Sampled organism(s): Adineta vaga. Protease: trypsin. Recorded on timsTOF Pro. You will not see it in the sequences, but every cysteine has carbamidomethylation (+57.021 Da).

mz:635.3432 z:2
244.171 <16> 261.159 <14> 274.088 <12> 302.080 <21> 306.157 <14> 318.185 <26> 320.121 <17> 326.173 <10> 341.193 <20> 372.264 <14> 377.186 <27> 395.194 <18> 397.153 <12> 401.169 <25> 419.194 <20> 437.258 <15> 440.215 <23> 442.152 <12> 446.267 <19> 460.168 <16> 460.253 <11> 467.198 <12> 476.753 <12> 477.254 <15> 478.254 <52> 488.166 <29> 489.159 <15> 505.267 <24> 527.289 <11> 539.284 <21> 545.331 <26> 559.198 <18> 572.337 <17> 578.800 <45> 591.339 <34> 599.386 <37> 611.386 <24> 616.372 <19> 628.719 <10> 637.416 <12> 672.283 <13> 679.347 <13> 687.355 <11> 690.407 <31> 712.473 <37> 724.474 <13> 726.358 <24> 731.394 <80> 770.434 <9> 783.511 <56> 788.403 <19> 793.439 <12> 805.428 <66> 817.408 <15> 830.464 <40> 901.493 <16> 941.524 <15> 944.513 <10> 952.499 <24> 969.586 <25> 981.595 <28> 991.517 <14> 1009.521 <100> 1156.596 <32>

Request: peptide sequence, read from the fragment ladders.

The precursor sits at m/z 635.3432 with charge 2+, so the neutral mass is 1268.672 Da.

Take water plus a proton (19.018) as the start and read the y series from the C-terminus:
y 341.193: +322.175 = unidentified residues
y 478.254: +137.061 = H
y 591.339: +113.085 = L/I
y 690.407: +99.068 = V
y 805.428: +115.021 = D
y 952.499: +147.071 = F
y 1009.521: +57.022 = G
y 1156.596: +147.075 = F
MH+ minus the last y ion: 113.08 = L/I

b series from the N-terminal end, starting value H+ (1.007):
b2 261.159: +260.152 = possibly F + L/I (order not shown)
b3 318.185: +57.026 = G
b 679.347: +361.162 = unidentified residues

The steps fix LFGFDVLH[322.175 Da], where a mass stands for residues that they leave open. I and L are not distinguished.

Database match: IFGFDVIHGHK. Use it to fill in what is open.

GHK accounts for the 322.175 gap (calc. 322.175).
Its calculated mass is 1268.667 Da, and the precursor gives 1268.672.

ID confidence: 99%
Ion assignments:
m/z 261.16: b2
m/z 318.19: b3
m/z 341.19: y3
m/z 419.19: internal GFDV
m/z 476.75: y8^2
m/z 478.25: y4
m/z 505.27: y9^2
m/z 578.80: y10^2
m/z 591.34: y5
m/z 679.35: b6
m/z 690.41: y6
m/z 788.40: y7-17
m/z 805.43: y7
m/z 952.50: y8
m/z 991.52: y9-18
m/z 1009.52: y9
m/z 1156.60: y10